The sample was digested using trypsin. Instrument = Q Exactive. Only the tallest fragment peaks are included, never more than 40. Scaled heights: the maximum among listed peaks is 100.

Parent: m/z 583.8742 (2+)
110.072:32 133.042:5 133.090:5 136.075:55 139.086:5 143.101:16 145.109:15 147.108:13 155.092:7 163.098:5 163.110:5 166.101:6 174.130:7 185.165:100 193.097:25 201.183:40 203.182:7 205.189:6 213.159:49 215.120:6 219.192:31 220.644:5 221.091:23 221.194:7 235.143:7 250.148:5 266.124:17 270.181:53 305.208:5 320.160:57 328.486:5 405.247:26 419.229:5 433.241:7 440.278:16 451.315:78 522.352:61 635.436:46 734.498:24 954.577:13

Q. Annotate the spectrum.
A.
451.315: y1 +K(itraq8)
522.352: y2 +A
635.436: y3 +L
734.498: y4 +V
954.577: y6 +GY
213.159: b2 +IV
270.181: b3 +G
433.241: b4 +Y
185.165: a2
405.247: a4
193.097: internal GY-CO
221.091: internal GY
320.160: internal VGY
419.229: internal VGYV
136.075: Y immonium
305.208: intact tag

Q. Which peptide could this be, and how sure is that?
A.
  IVGYVLAK(itraq8) (99%)